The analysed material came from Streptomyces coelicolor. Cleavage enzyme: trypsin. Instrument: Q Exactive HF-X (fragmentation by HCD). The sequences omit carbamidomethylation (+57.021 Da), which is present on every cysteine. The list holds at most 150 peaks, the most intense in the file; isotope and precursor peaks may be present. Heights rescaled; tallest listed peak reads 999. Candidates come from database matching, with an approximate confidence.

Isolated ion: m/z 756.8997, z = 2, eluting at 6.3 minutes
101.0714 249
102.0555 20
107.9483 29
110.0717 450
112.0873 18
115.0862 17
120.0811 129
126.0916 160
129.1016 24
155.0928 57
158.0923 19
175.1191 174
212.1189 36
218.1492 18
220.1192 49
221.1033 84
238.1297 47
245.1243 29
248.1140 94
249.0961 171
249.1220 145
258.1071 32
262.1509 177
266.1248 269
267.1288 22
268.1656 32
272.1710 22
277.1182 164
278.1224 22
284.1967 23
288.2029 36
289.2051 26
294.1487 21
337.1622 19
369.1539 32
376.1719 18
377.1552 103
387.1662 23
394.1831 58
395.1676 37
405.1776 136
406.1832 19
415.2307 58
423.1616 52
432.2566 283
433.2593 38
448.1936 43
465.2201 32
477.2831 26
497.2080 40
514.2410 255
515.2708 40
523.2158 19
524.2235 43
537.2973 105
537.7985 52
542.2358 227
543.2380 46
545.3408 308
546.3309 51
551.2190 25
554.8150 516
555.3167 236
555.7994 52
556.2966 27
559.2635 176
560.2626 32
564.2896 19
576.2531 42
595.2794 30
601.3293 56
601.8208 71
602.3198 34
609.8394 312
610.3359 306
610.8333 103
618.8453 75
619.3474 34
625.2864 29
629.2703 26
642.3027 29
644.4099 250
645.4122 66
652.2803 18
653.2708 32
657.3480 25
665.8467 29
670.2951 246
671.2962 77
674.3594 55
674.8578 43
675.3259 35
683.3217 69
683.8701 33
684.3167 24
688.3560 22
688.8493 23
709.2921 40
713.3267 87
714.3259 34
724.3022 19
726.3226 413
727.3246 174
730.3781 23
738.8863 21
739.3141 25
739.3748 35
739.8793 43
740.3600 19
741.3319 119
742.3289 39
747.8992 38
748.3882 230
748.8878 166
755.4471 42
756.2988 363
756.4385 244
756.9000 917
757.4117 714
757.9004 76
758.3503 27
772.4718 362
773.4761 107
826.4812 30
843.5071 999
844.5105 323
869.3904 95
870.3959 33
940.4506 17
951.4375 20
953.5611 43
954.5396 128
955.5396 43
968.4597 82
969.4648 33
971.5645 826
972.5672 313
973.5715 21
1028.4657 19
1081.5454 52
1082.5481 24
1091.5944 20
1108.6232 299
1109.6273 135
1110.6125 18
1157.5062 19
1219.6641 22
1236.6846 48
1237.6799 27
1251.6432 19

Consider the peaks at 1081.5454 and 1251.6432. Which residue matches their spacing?
With a residue mass of 170.1055, lysine (K) with acetylation matches the gap of 170.0978.

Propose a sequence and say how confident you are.
FEQHQAQVIK(+42.01)SR - high

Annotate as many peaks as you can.
101.07: imm Q, 102.06: imm E, 110.07: imm H, 112.09: imm R-NH3, 120.08: imm F, 126.09: imm K(ac)-NH3, 158.09: y(1)-NH3, 175.12: y(1), 238.13: int QH-CO, 245.12: y(2)-NH3, 249.12: a(2), 258.11: int EQ, 262.15: y(2), 266.12: int QH, 267.13: int QH isotope, 277.12: b(2), 278.12: b(2) isotope, 284.20: int IK(+42.01), 337.16: int HQA, 377.16: int EQH-H2O, 387.17: b(3)-H2O, 394.18: int QHQ, 395.17: int EQH, 405.18: b(3), 406.18: b(3) isotope, 415.23: y(3)-NH3, 432.26: y(3), 433.26: y(3) isotope, 465.22: int QHQA, 477.28: y(8)-H2O++, 514.24: a(4), 524.22: b(4)-H2O, 542.24: b(4), 543.24: b(4) isotope, 545.34: y(4), 554.82: y(9)++, 555.32: y(9)++ isotope, 609.84: y(10)-H2O++, 610.34: y(10)-H2O++ isotope, 610.83: y(10)-H2O++ 2nd isotope, 618.85: y(10)++, 619.35: y(10)++ isotope, 642.30: a(5), 644.41: y(5), 645.41: y(5) isotope, 652.28: b(5)-H2O, 653.27: b(5)-NH3, 670.30: b(5), 671.30: b(5) isotope, 674.36: y(11)-H2O++, 674.86: y(11)-H2O++ isotope, 724.30: b(6)-NH3, 741.33: b(6), 742.33: b(6) isotope, 747.90: p-H2O++, 748.39: p-NH3++, 748.89: p-NH3++ isotope, 756.90: p++, 772.47: y(6), 773.48: y(6) isotope, 826.48: y(7)-NH3, 843.51: y(7), 844.51: y(7) isotope, 869.39: b(7), 870.40: b(7) isotope, 951.44: b(8)-NH3, 953.56: y(8)-H2O, 954.54: y(8)-NH3, 955.54: y(8)-NH3 isotope, 968.46: b(8), 969.46: b(8) isotope, 971.56: y(8), 972.57: y(8) isotope, 973.57: y(8) 2nd isotope, 1081.55: b(9), 1082.55: b(9) isotope, 1091.59: y(9)-NH3, 1108.62: y(9), 1109.63: y(9) isotope, 1219.66: y(10)-NH3, 1236.68: y(10), 1237.68: y(10) isotope, 1251.64: b(10)

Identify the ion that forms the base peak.
Ion y(7) is the peak at m/z 843.5071: the last 7 residues (AQVIKSR), charge 1+.

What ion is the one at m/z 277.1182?
The peak at m/z 277.1182 is the ion b(2), which here means the first 2 residues (FE), charge 1+.